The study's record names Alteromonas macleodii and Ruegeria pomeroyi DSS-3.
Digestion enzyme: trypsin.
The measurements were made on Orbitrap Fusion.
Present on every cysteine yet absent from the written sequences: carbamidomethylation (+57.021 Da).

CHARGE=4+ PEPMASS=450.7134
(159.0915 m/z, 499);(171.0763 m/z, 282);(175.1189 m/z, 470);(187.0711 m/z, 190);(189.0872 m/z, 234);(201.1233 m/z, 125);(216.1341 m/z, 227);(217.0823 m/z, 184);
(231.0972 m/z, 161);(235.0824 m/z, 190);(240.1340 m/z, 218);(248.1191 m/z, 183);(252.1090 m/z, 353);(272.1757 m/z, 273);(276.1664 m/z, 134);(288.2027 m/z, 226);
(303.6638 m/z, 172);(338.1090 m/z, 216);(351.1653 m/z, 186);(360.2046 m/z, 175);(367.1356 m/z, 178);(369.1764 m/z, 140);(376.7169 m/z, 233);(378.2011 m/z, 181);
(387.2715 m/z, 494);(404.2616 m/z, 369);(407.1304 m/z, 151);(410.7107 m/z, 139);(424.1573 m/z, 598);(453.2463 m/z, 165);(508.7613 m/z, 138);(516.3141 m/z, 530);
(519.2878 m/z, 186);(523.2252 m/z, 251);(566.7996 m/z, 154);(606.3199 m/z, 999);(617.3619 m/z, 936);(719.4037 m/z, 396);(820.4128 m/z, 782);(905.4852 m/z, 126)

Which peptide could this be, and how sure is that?
1) NHDGVNEEWISDKTR (99%)

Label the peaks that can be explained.
175.12 → y1+
276.17 → y2+
404.26 → y3+
519.29 → y4+
606.32 → y5+
303.66 → y5++
719.40 → y6+
360.20 → y6++
905.49 → y7+
453.25 → y7++
252.11 → b2+
367.14 → b3+
424.16 → b4+
523.23 → b5+
508.76 → y8-H2O++
235.08 → b2-NH3+
407.13 → b4-NH3+
201.12 → IS internal
159.09 → imm. W

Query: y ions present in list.
y1, y2, y3, y4, y5, y6 and y7.

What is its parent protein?
NADH-quinone oxidoreductase (nuoG, Q5LPS5, Ruegeria pomeroyi), residues 259 to 273.

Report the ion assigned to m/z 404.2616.
m/z 404.2616, ion y3+, the last 3 residues (KTR), charge 1+.